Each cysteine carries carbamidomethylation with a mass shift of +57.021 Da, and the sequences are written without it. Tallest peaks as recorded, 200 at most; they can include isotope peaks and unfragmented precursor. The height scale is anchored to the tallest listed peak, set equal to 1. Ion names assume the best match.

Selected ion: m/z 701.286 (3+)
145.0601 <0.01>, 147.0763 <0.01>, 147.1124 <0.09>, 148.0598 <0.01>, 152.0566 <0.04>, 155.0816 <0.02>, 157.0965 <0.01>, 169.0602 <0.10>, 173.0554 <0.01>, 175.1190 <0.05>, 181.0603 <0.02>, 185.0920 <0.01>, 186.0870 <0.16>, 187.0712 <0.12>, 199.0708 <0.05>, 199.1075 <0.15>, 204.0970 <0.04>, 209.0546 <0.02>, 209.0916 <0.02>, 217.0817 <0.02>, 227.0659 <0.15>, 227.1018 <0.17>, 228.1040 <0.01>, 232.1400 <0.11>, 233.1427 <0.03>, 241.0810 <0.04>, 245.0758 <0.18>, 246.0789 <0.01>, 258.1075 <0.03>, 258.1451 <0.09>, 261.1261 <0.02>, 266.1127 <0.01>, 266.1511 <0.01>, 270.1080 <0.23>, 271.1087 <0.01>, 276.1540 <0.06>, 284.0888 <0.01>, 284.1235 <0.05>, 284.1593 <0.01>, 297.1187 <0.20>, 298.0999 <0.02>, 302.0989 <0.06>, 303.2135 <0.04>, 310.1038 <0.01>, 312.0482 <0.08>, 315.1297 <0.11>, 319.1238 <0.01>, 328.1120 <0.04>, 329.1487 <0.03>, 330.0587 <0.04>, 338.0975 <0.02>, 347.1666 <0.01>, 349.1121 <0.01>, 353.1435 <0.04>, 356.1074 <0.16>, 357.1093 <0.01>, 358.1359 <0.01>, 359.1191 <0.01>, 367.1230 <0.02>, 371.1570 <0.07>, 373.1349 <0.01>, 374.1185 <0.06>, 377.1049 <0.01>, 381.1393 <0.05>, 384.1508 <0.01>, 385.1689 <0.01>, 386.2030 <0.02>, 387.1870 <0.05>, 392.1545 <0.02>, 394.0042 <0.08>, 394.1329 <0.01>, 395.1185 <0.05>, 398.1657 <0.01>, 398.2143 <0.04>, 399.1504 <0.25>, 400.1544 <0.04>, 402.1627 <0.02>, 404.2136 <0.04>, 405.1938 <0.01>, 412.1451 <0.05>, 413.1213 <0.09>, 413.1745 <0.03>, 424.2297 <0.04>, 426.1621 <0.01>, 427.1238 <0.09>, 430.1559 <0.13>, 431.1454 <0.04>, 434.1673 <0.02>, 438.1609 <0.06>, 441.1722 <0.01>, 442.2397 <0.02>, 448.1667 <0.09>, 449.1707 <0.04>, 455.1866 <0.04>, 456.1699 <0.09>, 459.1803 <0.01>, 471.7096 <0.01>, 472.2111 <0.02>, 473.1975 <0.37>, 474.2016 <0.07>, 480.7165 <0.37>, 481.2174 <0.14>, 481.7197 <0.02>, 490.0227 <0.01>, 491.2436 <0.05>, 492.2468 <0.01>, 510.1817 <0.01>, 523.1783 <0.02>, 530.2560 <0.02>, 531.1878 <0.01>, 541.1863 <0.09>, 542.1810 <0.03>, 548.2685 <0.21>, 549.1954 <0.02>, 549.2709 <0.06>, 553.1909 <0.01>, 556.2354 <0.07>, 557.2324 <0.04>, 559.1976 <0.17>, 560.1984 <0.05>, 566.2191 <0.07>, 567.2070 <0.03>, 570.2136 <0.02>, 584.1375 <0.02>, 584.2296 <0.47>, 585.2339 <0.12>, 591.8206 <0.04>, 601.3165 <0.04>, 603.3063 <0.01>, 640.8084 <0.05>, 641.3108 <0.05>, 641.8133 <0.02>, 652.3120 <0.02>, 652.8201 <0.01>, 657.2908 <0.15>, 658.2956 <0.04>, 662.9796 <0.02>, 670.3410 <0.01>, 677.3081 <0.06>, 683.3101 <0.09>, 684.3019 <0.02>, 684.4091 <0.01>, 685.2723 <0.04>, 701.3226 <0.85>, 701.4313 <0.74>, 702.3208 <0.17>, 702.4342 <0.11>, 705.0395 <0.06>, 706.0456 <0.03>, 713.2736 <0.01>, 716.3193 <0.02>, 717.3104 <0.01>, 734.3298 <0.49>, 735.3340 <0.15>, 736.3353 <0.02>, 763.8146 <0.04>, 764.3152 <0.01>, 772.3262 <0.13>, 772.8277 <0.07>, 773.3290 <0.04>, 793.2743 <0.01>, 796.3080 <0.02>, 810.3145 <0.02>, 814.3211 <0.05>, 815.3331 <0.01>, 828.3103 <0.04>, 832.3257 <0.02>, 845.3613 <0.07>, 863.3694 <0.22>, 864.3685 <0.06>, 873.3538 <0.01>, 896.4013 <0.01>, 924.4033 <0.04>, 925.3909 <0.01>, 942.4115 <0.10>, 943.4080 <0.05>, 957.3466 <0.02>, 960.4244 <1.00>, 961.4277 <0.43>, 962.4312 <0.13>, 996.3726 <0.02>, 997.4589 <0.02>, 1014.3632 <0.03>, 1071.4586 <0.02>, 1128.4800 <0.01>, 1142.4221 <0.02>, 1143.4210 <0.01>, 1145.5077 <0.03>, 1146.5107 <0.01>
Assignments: 147.1124 = y1, 276.1540 = y2, 404.2136 = y3, 491.2436 = y4, 548.2685 = y5, 677.3081 = y6, 734.3298 = y7, 863.3694 = y8, 960.4244 = y9, 480.7165 = y9 2+, 1145.5077 = y11, 772.3262 = y15 2+, 245.0758 = b2, 374.1185 = b3, 559.1976 = b5, 713.2736 = b7, 957.3466 = b9, 1014.3632 = b10, 1142.4221 = b11, 258.1451 = y2-H2O, 386.2030 = y3-H2O, 387.1870 = y3-NH3, 530.2560 = y5-H2O, 716.3193 = y7-H2O, 717.3104 = y7-NH3, 845.3613 = y8-H2O, 942.4115 = y9-H2O, 471.7096 = y9-H2O 2+, 1071.4586 = y10-NH3, 1128.4800 = y11-NH3, 763.8146 = y15-NH3 2+, 227.0659 = b2-H2O, 356.1074 = b3-H2O, 541.1863 = b5-H2O, 217.0817 = a2, 685.2723 = a7, 145.0601 = int GS, 155.0816 = int PG, 169.0602 = int EG-H2O, 173.0554 = int GD, 186.0870 = int GQ, 187.0712 = int EG, 199.1075 = int PE-CO, 209.0916 = int PE-H2O, 227.1018 = int PE, 258.1075 = int QE, 266.1127 = int PEG-H2O, 270.1080 = int PGD, 284.0888 = int DEG-H2O, 284.1235 = int PEG, 297.1187 = int EGQ-H2O, 302.0989 = int DEG, 315.1297 = int EGQ, 359.1191 = int GDEG, 373.1349 = int EGEG, 398.1657 = int QPGD, 399.1504 = int PGDE, 402.1627 = int EGSQ, 430.1559 = int DEGQ, 456.1699 = int PGDEG, 584.2296 = int PGDEGQ, 228.1040 = int PE 13C, 246.0789 = b2 13C, 271.1087 = int PGD 13C, 357.1093 = b3-H2O 13C, 400.1544 = int PGDE 13C, 481.2174 = y9 2+ 13C, 481.7197 = y9 2+ 13C2, 492.2468 = y4 13C, 549.2709 = y5 13C, 560.1984 = b5 13C, 585.2339 = int PGDEGQ 13C, 735.3340 = y7 13C, 736.3353 = y7 13C2, 764.3152 = y15-NH3 2+ 13C, 772.8277 = y15 2+ 13C, 773.3290 = y15 2+ 13C2, 864.3685 = y8 13C, 943.4080 = y9-H2O 13C, 961.4277 = y9 13C, 962.4312 = y9 13C2, 1143.4210 = b11 13C, 1146.5107 = y11 13C
Shortlist:
1. EDEGQPGDEGQPEGEGSQEK (99%)
Modifications: none
Formula: C82H124N24O41
Matched intensity: 59%
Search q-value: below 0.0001
Species: Macaca mulatta
Precursor neutral mass: 2100.836 Da
Order not fixed by the main ion series: E1-D2, G4-Q5, P6-G7, D8-E9

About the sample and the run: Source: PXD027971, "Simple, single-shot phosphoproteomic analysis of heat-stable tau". Species listed for the study: Macaca mulatta and Rattus norvegicus. Sample conditions: material: dorsolateral prefrontal cortex; time: 15.5 years of age; age group: young; extract: heat-stable fraction, TiO2 phosphopeptide enrichment. Protease used: trypsin. Mass spectrometer: Q Exactive.